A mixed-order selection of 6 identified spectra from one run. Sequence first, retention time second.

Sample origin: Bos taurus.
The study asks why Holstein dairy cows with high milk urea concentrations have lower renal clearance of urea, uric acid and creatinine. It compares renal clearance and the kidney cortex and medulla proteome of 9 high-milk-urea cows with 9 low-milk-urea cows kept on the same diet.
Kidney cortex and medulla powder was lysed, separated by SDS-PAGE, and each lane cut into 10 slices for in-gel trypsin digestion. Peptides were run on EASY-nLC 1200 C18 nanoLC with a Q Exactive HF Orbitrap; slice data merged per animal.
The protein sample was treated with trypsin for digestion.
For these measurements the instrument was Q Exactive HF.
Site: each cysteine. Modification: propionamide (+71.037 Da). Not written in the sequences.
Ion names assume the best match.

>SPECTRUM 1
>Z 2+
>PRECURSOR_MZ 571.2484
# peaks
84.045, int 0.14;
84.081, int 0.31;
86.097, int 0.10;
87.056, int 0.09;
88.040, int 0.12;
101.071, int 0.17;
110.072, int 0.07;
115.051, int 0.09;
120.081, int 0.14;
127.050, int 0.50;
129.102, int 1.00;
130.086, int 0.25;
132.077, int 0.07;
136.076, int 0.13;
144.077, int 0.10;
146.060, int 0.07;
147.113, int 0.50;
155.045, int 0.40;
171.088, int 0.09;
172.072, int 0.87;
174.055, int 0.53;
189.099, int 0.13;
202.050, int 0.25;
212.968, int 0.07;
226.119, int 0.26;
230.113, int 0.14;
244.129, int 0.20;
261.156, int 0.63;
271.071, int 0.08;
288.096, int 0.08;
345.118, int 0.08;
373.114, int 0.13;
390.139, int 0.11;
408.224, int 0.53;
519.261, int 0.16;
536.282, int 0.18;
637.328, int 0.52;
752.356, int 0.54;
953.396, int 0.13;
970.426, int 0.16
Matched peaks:
147.113 y1 +K
261.156 y2 +N
408.224 y3 +F
536.282 y4 +Q
637.328 y5 +T
752.356 y6 +D
970.426 y7 +W(+31.99)
172.072 b2 +GN
390.139 b3 +W(+31.99)
129.102 y1-H2O
130.086 y1-NH3
244.129 y2-NH3
519.261 y4-NH3
953.396 y7-NH3
155.045 b2-NH3
373.114 b3-NH3
144.077 a2
230.113 int TQ
84.045 imm Q-NH3
84.081 imm K-NH3
87.056 imm N
88.040 imm D
101.071 imm Q
120.081 imm F
Candidate: GNW(+31.99)DTQFNK
Assignment confidence: 0.90
tR = 32.0 min

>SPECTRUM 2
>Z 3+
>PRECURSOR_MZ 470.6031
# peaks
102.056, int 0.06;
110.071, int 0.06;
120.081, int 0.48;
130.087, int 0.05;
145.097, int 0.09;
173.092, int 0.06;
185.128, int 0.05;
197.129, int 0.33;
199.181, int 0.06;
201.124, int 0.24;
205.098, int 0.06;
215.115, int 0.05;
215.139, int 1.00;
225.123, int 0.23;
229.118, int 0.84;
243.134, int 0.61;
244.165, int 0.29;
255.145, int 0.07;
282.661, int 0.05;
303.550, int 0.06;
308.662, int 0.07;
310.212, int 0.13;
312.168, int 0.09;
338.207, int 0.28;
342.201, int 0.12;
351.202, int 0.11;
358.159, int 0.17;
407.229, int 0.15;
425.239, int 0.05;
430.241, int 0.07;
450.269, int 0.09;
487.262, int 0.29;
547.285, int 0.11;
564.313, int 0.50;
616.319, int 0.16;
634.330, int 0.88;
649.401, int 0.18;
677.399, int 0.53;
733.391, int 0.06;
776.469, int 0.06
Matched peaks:
430.241 y4
487.262 y5 +G
634.330 y6 +F
733.391 y7 +V
351.202 b4
450.269 b5 +V
564.313 b6 +N
677.399 b7 +I
776.469 b8 +V
255.145 y2-NH3
312.168 y3-NH3
616.319 y6-H2O
308.662 y6-H2O++
547.285 b6-NH3
649.401 a7
205.098 int FG
120.081 imm F
Candidate: PPGVVNIVFGTGPR
Assignment confidence: 0.99
tR = 78.6 min

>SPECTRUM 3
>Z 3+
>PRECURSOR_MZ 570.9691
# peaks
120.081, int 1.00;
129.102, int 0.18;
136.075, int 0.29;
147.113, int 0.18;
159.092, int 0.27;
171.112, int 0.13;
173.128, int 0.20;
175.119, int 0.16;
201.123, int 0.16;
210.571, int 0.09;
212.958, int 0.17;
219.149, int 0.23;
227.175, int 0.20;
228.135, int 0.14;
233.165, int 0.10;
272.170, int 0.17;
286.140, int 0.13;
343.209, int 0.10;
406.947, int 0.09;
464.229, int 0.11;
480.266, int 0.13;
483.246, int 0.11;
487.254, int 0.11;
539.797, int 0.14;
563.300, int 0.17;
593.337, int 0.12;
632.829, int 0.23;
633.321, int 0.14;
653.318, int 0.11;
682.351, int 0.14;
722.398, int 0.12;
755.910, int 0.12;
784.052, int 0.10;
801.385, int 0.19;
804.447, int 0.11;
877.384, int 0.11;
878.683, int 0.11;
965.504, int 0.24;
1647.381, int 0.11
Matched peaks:
175.119 y1 +R
272.170 y2 +P
343.209 y3 +A
480.266 y4 +H
722.398 y6 +EL
965.504 y8 +GW
483.246 y8++
539.797 y9++ +L
632.829 y11++ +GE
682.351 y12++ +V
201.123 b2 +LS
633.321 b6
173.128 a2
171.112 int LG
286.140 int VGE
120.081 imm F
159.092 imm W
Candidate: LSFVGELGWELHAPR
Assignment confidence: 0.99
tR = 83.5 min

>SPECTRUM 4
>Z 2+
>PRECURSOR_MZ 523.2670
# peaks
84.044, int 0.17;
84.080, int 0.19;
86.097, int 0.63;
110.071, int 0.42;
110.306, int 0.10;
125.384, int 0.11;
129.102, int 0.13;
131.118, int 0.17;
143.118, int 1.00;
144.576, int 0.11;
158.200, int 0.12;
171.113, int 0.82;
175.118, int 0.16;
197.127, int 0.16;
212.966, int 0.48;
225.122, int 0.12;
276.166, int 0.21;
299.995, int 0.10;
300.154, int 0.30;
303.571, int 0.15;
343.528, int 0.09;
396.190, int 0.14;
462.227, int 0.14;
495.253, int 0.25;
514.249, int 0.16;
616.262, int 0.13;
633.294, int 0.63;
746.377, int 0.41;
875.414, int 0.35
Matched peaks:
175.118 y1 +R
276.166 y2 +T
462.227 y4 +GQ(+0.98)
633.294 y6 +GN
746.377 y7 +L
875.414 y8 +E
171.113 b2 +AV
300.154 b3 +E
616.262 y6-NH3
143.118 a2
84.044 imm E-H2O
86.097 imm L/I
Candidate: AVELGNGQ(+0.98)TR
Assignment confidence: 0.85
Could also be: AVELGN(+0.98)GQTR (0.10)
Same sequence; the site is what is uncertain.
tR = 22.5 min

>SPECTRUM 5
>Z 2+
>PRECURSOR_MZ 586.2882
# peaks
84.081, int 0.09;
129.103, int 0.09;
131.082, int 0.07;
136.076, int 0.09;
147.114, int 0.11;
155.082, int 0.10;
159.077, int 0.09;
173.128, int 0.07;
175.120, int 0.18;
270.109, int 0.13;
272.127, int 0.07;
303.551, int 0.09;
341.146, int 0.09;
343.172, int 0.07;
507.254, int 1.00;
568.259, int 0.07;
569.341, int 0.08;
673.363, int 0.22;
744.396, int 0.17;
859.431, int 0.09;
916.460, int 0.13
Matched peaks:
175.120 y1 +R
673.363 y6
744.396 y7 +A
859.431 y8 +D
916.460 y9 +G
507.254 y10++ +P
159.077 b2 +AS
131.082 a2
155.082 int PG
270.109 int PGD
341.146 int PGDA
Candidate: ASPGDAGEQAIR
Assignment confidence: 0.99
tR = 23.6 min

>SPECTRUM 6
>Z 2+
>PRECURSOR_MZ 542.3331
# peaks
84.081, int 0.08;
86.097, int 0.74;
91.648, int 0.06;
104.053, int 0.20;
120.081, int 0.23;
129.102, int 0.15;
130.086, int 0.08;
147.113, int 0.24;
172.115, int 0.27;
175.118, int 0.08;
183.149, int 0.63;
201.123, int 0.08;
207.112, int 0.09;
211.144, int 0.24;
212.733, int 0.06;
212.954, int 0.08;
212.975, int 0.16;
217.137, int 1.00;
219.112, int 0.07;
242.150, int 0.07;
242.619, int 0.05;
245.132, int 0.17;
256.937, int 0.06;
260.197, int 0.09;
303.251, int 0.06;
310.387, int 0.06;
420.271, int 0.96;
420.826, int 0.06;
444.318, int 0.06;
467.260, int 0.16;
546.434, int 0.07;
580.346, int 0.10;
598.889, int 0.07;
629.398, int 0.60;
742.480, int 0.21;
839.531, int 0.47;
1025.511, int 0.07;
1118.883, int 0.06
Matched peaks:
147.113 y1 +K
260.197 y2 +L
444.318 y4 +AI
629.398 y6 +AN
742.480 y7 +I
839.531 y8 +P
420.271 y8++
245.132 b2 +ML
129.102 y1-H2O
130.086 y1-NH3
217.137 a2
183.149 int LP-CO
211.144 int LP
467.260 int PIANA
580.346 int PIANAI
84.081 imm K-NH3
86.097 imm L/I
104.053 imm M
Candidate: MLPIANAILK
Assignment confidence: 0.99
tR = 72.0 min